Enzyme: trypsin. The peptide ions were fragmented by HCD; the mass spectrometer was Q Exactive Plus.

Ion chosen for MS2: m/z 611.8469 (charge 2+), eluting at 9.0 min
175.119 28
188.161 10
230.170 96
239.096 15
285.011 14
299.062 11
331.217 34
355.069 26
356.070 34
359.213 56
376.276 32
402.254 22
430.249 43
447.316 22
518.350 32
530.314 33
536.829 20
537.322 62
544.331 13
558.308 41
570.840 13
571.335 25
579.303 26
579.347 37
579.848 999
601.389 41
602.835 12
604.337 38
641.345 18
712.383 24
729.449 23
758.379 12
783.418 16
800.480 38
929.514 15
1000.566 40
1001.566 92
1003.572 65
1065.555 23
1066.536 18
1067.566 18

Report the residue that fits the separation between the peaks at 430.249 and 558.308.
They sit 128.059 apart, and that matches glutamine (Q) (residue mass 128.059).

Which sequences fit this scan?
(+229.16)-EAQM(+15.99)AAK(+229.16)
Confidence: 99%

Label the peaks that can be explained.
579.85	p-64^2
230.17	cleaved tag
359.21	b1
430.25	b2
601.39	y4-64
558.31	b3
800.48	y6-64
331.22	a1
530.31	a3
376.28	y1
518.35	y3
712.38	b5-64
729.45	y5-64
447.32	y2
402.25	a2
641.35	b4-64
783.42	b6-64